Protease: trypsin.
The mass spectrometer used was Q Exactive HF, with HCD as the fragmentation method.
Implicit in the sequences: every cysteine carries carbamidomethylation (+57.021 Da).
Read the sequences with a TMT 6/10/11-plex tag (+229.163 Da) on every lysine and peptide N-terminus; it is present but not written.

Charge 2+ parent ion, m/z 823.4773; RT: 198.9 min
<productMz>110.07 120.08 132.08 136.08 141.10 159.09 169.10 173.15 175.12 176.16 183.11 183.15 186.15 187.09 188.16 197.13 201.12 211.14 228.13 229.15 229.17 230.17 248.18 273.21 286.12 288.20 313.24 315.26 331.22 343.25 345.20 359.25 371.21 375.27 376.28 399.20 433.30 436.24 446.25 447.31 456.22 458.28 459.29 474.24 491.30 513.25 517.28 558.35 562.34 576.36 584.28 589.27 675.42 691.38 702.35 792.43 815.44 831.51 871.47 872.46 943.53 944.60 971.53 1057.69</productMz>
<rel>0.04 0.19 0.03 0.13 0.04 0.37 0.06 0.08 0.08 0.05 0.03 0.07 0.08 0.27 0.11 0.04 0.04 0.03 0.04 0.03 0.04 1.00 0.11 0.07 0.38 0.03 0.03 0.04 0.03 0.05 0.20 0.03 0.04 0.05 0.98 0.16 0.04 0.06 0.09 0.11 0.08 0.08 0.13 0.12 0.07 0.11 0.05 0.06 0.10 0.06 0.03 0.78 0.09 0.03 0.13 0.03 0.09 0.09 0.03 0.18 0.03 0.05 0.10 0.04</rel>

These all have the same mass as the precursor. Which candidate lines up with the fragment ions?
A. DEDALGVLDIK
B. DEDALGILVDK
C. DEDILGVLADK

DEDILGVLADK, candidate C. Matched b and y ions by option: 5 for A, 6 for B and 14 for C.

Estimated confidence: near certain, 99%
Fragment annotation: [(230.17, "tag ion"), (345.20, "b1+"), (359.25, "y1-NH3+"), (376.28, "y1+"), (446.25, "a2+"), (456.22, "b2-H2O+"), (474.24, "b2+"), (491.30, "y2+"), (562.34, "y3+"), (589.27, "b3+"), (675.42, "y4+"), (702.35, "b4+"), (815.44, "b5+"), (831.51, "y6+"), (872.46, "b6+"), (943.53, "a7+"), (944.60, "y7+"), (971.53, "b7+"), (1057.69, "y8+")]